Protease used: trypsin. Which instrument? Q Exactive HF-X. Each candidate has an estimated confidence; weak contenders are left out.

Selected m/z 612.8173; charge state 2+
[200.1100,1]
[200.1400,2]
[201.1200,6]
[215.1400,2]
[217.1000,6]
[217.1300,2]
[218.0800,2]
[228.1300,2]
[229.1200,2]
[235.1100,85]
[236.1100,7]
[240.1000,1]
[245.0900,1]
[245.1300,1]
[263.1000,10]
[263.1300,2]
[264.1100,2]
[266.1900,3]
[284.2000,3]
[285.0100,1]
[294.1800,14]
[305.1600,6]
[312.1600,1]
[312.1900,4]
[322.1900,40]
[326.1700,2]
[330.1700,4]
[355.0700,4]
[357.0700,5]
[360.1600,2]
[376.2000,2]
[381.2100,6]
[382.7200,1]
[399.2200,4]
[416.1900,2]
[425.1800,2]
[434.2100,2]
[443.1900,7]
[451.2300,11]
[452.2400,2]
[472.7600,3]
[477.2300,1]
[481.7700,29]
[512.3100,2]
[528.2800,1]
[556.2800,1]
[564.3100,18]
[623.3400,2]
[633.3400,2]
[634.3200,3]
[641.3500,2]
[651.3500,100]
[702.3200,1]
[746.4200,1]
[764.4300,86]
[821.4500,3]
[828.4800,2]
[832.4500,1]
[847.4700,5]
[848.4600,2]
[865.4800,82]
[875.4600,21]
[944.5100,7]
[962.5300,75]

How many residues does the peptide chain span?
The peptide has 10 residues.

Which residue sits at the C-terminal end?
Residue: arginine (R).

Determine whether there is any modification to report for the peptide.
Modifications to report: none.

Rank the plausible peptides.
DFPTISLEFR
Estimated confidence: 0.99

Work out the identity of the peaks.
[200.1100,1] unknown
[200.1400,2] unknown
[201.1200,6] unknown
[215.1400,2] internal-TI
[217.1000,6] unknown
[217.1300,2] unknown
[218.0800,2] unknown
[228.1300,2] unknown
[229.1200,2] unknown
[235.1100,85] a2
[236.1100,7] unknown
[240.1000,1] unknown
[245.0900,1] b2-H2O
[245.1300,1] internal-FP
[263.1000,10] b2
[263.1300,2] unknown
[264.1100,2] unknown
[266.1900,3] unknown
[284.2000,3] unknown
[285.0100,1] unknown
[294.1800,14] internal-PTI-H2O
[305.1600,6] y2-NH3
[312.1600,1] unknown
[312.1900,4] internal-PTI
[322.1900,40] y2
[326.1700,2] unknown
[330.1700,4] unknown
[355.0700,4] unknown
[357.0700,5] unknown
[360.1600,2] b3
[376.2000,2] unknown
[381.2100,6] unknown
[382.7200,1] y6^2+
[399.2200,4] unknown
[416.1900,2] unknown
[425.1800,2] unknown
[434.2100,2] y3-NH3
[443.1900,7] b4-H2O
[451.2300,11] y3
[452.2400,2] unknown
[472.7600,3] y8-H2O^2+
[477.2300,1] unknown
[481.7700,29] y8^2+
[512.3100,2] internal-PTISL
[528.2800,1] unknown
[556.2800,1] b5-H2O
[564.3100,18] y4
[623.3400,2] unknown
[633.3400,2] y5-H2O
[634.3200,3] y5-NH3
[641.3500,2] internal-PTISLE
[651.3500,100] y5
[702.3200,1] unknown
[746.4200,1] y6-H2O
[764.4300,86] y6
[821.4500,3] unknown
[828.4800,2] unknown
[832.4500,1] unknown
[847.4700,5] y7-H2O
[848.4600,2] y7-NH3
[865.4800,82] y7
[875.4600,21] unknown
[944.5100,7] y8-H2O
[962.5300,75] y8